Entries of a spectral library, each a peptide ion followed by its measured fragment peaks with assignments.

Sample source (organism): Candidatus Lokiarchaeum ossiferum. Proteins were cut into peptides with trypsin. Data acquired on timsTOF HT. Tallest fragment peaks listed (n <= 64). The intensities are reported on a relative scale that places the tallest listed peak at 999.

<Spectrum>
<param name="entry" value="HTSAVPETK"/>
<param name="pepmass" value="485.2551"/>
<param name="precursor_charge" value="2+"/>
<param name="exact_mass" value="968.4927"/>
<mz>211.122 228.105 230.149 239.112 248.157 249.569 298.154 300.676 328.152 354.160 377.196 412.653 445.238 453.737 457.249 458.237 460.181 463.239 463.740 467.243 467.755 468.258 469.254 474.256 474.272 475.243 475.253 476.248 476.265 476.716 478.234 479.249 496.236 496.252 497.271 498.255 558.298 573.324 574.321 580.284 581.339 644.359 647.357 658.331 660.307 694.361 704.304 704.339 705.359 714.374 722.347 731.367 731.392 733.408 761.323 780.366 788.408 788.449 796.408 806.392 832.441 832.459 842.421 842.430</mz>
<intensity>25 33 26 77 87 24 27 28 39 25 36 35 40 22 47 28 27 57 106 137 32 95 54 582 24 26 132 999 33 32 137 22 32 247 22 38 23 32 51 22 25 71 29 29 39 34 38 132 23 29 222 66 563 25 37 32 24 22 25 24 496 63 27 43</intensity>
<ann>"a2" "" "y2-H2O" "b2" "y2" "" "a3" "" "int(PET)" "" "y3" "" "" "" "" "" "" "" "" "" "" "a5" "" "y4" "" "" "" "precursor-H2O++" "" "" "b5-H2O" "" "" "b5" "" "" "" "y5" "" "" "" "y6" "" "" "" "" "" "b7-H2O" "" "y7-NH3" "b7" "" "y7" "" "" "" "" "" "" "" "y8" "" "" ""</ann>
</Spectrum>
ID confidence: 0.99

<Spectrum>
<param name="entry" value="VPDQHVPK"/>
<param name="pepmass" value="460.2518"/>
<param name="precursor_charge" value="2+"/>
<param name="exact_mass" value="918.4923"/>
<mz>207.109 244.160 244.167 245.167 273.134 275.169 296.152 319.159 334.184 343.183 343.221 346.668 359.174 410.719 411.189 412.234 443.721 444.220 450.206 451.231 451.259 451.763 478.195 478.208 478.299 480.204 480.216 480.226 487.226 499.260 499.271 539.254 549.258 549.273 549.350 550.282 560.249 560.274 577.256 577.274 578.292 579.592 590.284 590.339 598.324 598.336 598.371 602.280 608.353 609.357 615.767 627.290 648.340 667.356 668.345 676.337 676.357 685.312 685.361 686.375 719.362 723.384 724.374 820.433</mz>
<intensity>66 70 114 117 44 81 57 45 45 75 56 76 87 773 71 73 50 56 86 75 51 58 46 262 51 49 55 79 46 240 123 108 45 58 62 66 79 74 47 559 45 58 58 52 80 111 43 50 47 57 53 57 64 141 54 138 54 61 999 47 83 316 49 281</intensity>
<ann>"" "" "y2" "" "" "" "" "" "" "" "" "" "" "y7++" "" "" "" "" "" "" "" "" "" "int(PDQH)" "" "" "" "" "" "" "" "" "" "" "" "" "b5-NH3" "" "" "b5" "" "" "" "" "" "" "" "" "y5" "" "" "" "" "" "" "b6" "" "" "" "" "" "y6" "" "y7"</ann>
</Spectrum>
ID confidence: 0.98

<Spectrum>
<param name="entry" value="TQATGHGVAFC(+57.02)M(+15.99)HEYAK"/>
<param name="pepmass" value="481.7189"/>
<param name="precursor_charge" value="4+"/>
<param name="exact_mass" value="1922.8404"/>
<mz>252.109 339.172 345.176 364.144 367.171 371.186 381.212 424.192 430.169 445.691 450.209 461.215 468.215 477.693 478.198 486.892 489.216 492.221 505.242 508.226 510.254 519.229 523.255 535.231 540.225 541.910 542.572 544.585 551.224 554.751 558.231 561.748 565.584 581.263 581.930 584.243 586.744 594.285 594.301 595.296 625.769 634.293 647.313 658.274 665.293 699.291 701.320 705.332 706.346 713.290 730.354 733.835 741.368 755.323 794.351 794.817 830.353 852.406 890.381 954.386 955.349 1037.447 1108.489 1109.493</mz>
<intensity>615 440 245 300 575 259 930 416 316 356 666 260 321 413 620 256 464 449 419 361 835 365 467 276 273 259 526 323 454 384 284 405 368 909 271 305 955 255 728 262 679 999 940 316 359 512 392 679 330 373 621 253 272 273 476 255 259 342 975 587 399 298 253 384</intensity>
<ann>"int(GHG)" "" "" "" "int(ATGH)" "" "y3" "" "int(HEY)" "y7-CH4SO++" "" "" "" "y7++" "" "" "y12+++" "" "" "y13+++" "y4" "y8-CH4SO++" "" "" "" "y14+++" "" "" "y8++" "" "" "" "y15+++" "" "" "" "y9++" "" "" "" "" "" "y5" "" "" "b13-NH3++" "" "" "" "" "y6-CH4SO" "" "" "" "y6" "" "" "" "y7-CH4SO" "y7" "" "y8-CH4SO" "y9-CH4SO" ""</ann>
</Spectrum>
ID confidence: 0.99